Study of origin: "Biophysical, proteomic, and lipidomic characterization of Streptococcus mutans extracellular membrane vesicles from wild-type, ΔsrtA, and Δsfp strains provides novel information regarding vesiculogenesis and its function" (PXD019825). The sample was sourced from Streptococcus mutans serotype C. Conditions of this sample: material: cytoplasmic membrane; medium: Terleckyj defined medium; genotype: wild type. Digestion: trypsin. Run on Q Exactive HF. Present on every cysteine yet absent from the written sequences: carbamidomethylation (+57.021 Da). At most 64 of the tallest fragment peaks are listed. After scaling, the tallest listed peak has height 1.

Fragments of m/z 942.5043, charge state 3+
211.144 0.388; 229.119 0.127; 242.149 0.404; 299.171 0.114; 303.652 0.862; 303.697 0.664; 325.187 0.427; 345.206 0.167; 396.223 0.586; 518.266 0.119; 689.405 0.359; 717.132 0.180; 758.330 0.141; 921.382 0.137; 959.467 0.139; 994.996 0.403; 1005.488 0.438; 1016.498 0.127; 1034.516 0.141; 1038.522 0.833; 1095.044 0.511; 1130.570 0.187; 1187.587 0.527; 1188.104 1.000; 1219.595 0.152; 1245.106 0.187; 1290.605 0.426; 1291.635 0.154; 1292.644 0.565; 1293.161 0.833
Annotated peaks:
y19^2+	1038.522
int PINA	396.223
y24^2+	1292.644
y22^2+	1187.587
y20^2+	1095.044
int PIN	325.187
y18^2+	994.996
y6	689.405
y21^2+	1130.570
y6^2+	345.206
y9	1034.516
y17^2+	959.467
y9-18	1016.498
int INA	299.171
Possible sequences:
#1 KLPINAISAANDILEIDETDTVTGRR [90%]
Theoretical neutral mass: 2824.4931 Da
Bonds covered: 9 of 25
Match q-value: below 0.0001
Protein: Glucose-1-phosphate adenylyltransferase subunit GlgD (glgD, A0AAX1K3I5)
Species: Streptococcus mutans
Precursor neutral mass: 2824.491 Da
Further peaks fit a co-eluting peptide: AAVEPESTDDLYFVADVTTGEVHYAK (3+), giving b3 242.149, y4 518.266, y9 1005.488, y11 1219.595